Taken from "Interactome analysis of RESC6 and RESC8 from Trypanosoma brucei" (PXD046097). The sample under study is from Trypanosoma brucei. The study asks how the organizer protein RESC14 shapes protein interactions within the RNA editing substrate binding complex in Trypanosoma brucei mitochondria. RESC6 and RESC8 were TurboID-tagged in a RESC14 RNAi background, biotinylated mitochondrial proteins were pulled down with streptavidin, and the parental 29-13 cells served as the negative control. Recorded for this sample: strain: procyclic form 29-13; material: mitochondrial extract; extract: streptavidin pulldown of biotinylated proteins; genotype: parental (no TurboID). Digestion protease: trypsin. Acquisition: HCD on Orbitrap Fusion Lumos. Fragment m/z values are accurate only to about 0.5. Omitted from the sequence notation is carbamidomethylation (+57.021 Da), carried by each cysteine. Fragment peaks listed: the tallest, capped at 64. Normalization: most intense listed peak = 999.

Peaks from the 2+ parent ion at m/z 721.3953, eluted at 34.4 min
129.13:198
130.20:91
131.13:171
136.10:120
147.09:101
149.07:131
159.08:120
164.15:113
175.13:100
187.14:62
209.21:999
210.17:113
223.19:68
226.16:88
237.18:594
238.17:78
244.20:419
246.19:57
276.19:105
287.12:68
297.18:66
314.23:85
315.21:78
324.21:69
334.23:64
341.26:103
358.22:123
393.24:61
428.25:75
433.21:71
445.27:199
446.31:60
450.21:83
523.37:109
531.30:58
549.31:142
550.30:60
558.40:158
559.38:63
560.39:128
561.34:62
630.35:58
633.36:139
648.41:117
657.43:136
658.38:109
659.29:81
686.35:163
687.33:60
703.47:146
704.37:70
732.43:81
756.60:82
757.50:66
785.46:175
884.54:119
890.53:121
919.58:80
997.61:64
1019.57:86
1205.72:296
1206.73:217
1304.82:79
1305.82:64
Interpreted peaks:
147.09: y1 +K
244.20: y2 +P
358.22: y3 +N
445.27: y4 +S
558.40: y5 +L
657.43: y6 +V
756.60: y7 +V
919.58: y8 +Y
1205.72: y11 +SQA
1304.82: y12 +V
237.18: b2 +HV
324.21: b3 +S
523.37: b5 +QA
686.35: b6 +Y
785.46: b7 +V
393.24: b7++
884.54: b8 +V
997.61: b9 +L
648.41: b12++ +SNP
129.13: y1-H2O
226.16: y2-H2O
341.26: y3-NH3
428.25: y4-NH3
209.21: a2
136.10: imm(Y)
446.31: y4 iso1
559.38: y5 iso1
687.33: b6 iso1
1206.73: y11 iso1
1305.82: y12 iso1
Leading candidate: HVSQAYVVLSNPK
Assignment confidence: confident, 99%
Could also be: none
Modifications: none
Calculated monoisotopic mass: 1440.7725 Da
Bonds covered: 11 of 12
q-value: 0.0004
From protein: Chaperone protein DNAJ, putative (Tb11.01.6780, Q381S2)
Precursor neutral mass: 1440.776 Da
Residues whose order the peaks leave open: Q4-A5